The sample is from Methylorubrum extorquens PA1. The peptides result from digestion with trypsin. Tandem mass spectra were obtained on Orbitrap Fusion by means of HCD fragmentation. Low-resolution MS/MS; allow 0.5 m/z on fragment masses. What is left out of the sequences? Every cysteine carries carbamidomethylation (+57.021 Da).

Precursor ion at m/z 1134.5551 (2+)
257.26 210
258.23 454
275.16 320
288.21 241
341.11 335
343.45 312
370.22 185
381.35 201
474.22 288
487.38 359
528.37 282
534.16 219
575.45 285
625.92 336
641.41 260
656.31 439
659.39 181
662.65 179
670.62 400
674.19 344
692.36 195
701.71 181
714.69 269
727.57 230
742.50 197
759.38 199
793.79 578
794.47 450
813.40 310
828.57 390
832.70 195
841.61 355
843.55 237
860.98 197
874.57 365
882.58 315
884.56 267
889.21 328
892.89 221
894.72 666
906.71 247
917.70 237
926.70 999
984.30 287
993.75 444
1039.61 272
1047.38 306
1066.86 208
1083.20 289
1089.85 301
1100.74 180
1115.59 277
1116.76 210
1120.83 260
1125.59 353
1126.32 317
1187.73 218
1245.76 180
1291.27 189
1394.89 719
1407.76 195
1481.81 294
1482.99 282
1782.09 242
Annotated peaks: 275.16 y2 +QK | 487.38 y4 +PD | 714.69 y6 +RA | 843.55 y7 +E | 1394.89 y12 | 1481.81 y13 +S | 841.61 y15++ +TV | 926.70 y17++ +GI | 984.30 y18++ +D | 474.22 b5 | 874.57 b9 | 1782.09 b17 | 257.26 y2-H2O | 832.70 y15-H2O++ | 917.70 y17-H2O++ | 1407.76 b14-H2O | 759.38 a8 | 1125.59 precursor-H2O++ | 1482.99 y13 13C
First choice: MGIDGITVSPGYAYERAPDQK
How sure: 99%
PTMs: none
From protein: Adenosyl-hopene transferase HpnH (hpnH, A0A1S1P3Y7)
Protein positions: 190-210
Protein's organism: Methylorubrum extorquens
Measured neutral mass: 2267.096 Da